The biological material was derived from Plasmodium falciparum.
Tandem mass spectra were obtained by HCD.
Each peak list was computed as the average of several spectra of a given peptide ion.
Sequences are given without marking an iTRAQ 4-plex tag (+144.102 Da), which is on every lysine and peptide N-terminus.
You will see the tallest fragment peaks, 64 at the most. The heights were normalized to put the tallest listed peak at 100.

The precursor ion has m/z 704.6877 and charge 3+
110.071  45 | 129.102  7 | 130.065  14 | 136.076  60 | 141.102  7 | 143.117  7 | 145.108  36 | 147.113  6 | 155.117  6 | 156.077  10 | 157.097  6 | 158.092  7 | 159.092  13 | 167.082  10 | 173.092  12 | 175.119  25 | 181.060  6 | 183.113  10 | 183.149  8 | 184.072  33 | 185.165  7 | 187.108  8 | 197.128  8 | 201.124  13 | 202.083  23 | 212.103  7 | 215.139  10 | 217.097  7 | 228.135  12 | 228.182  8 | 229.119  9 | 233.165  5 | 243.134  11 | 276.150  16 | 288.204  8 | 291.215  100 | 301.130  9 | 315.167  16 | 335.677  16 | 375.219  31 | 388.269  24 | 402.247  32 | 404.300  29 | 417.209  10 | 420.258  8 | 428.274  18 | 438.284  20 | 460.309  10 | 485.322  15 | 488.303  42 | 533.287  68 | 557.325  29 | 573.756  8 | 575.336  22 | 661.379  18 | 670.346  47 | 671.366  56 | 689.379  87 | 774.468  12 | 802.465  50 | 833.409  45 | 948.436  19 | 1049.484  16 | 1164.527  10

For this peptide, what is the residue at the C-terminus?
The residue is arginine (R).

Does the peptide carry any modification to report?
None to report.

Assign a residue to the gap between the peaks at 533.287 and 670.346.
A difference of 137.059 is observed; it matches histidine (H), residue mass 137.059.

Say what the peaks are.
175.119 [y1 +R], 288.204 [y2 +L], 402.247 [y3 +N], 533.287 [y4 +M], 670.346 [y5 +H], 335.677 [y5 2+], 833.409 [y6 +Y], 417.209 [y6 2+], 948.436 [y7 +D], 1049.484 [y8 +T], 276.150 [b1 +M], 375.219 [b2 +V], 488.303 [b3 +I], 575.336 [b4 +S], 689.379 [b5 +N], 802.465 [b6 +I], 158.092 [y1-NH3], 573.756 [y9-NH3 2+], 557.325 [b4-H2O], 671.366 [b5-H2O], 460.309 [a3], 661.379 [a5], 774.468 [a6], 183.113 [internal IS-H2O], 184.072 [internal SN-H2O], 201.124 [internal IS], 202.083 [internal SN], 228.135 [internal NI], 301.130 [internal YH], 315.167 [internal ISN], 110.071 [immonium H], 136.076 [immonium Y], 145.108 [cleaved tag]

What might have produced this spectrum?
MVISNIFNTDYHMNLR (prob. 99%)

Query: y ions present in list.
y1, y2, y3, y4, y5, y6, y7 and y8.